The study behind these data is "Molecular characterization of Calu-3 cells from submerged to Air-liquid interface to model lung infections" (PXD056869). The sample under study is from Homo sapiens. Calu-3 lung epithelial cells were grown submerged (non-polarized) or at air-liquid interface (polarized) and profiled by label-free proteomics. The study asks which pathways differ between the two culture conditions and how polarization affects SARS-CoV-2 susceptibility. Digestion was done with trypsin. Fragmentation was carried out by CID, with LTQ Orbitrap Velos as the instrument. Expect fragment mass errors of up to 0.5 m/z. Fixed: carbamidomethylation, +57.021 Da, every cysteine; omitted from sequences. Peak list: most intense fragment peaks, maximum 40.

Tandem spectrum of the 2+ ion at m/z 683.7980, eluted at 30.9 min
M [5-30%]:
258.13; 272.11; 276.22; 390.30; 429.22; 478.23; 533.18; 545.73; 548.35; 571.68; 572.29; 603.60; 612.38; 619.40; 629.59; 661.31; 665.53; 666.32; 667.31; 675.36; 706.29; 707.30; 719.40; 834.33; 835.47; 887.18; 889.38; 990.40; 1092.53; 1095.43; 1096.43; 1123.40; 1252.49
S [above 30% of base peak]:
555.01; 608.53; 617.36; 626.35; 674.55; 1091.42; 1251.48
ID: DGVCTKPMTTCP 0.98
Modifications: only the fixed ones
Mass error: +6.4 ppm
Share of listed intensity explained: 66%
Bonds covered: 7 of 11
Protein match: Mucin-5AC (MUC5AC, P98088)
Position in protein: 694-705
Organism: Homo sapiens
Precursor neutral mass: 1365.581 Da
Specificity: one end was not made by the enzyme
What each peak is: 258.13 = y2-H2O, 272.11 = b3, 276.22 = y2, 478.23 = y4, 533.18 = b5, 548.35 = y9++, 617.36 = y11-H2O++ or b11-H2O++, 626.35 = y11++ or b11++, 661.31 = b6, 674.55 = p-H2O++, 706.29 = y6, 707.30 = y6 M+1, 834.33 = y7, 889.38 = b8, 990.40 = b9, 1091.42 = b10, 1092.53 = b10 M+1, 1095.43 = y9, 1096.43 = y9 M+1, 1251.48 = y11, 1252.49 = y11 M+1